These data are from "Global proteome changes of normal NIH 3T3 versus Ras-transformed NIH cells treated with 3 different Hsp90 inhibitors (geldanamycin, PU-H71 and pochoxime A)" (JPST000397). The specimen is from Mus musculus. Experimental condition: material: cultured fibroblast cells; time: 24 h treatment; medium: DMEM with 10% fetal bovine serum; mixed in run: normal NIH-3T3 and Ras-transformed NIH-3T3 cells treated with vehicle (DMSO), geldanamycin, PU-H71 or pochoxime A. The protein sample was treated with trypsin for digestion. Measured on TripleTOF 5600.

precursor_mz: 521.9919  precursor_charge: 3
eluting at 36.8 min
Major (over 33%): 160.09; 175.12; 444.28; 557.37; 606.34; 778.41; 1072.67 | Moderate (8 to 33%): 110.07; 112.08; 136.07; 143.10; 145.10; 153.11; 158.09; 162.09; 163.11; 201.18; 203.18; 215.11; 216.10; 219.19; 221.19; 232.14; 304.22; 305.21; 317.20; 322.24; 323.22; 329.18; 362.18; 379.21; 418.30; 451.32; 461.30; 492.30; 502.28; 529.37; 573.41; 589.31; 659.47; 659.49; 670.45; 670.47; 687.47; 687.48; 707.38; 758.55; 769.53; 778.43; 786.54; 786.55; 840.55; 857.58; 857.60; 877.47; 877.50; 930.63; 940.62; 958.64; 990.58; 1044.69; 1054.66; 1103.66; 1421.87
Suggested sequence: [iTRAQ8plex]-RILVATNLFGR, 99%
Precursor mass error: -1.6 ppm | Explained intensity: 47% | Bond coverage: 10 of 10 | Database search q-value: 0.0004 | Observed mass: 1562.954 Da | Stretches of unproven order: none
Ion assignments: y1-NH3 158.09, y1 175.12, y2-NH3 215.11, y2 232.14, y3-NH3 362.18, y3 379.21, b1 461.30, y4 492.30, b2-NH3 557.37, y5-NH3 589.31, y5 606.34, a3 659.49, b3-NH3 670.45, b3 687.48, y6 707.38, b4-NH3 769.53, y7 778.43, b4 786.55, b5-NH3 840.55, b5 857.58, y8 877.50, b6-H2O 940.62, b6 958.64, y9 990.58, b7-H2O 1054.66, b7 1072.67, y10 1103.66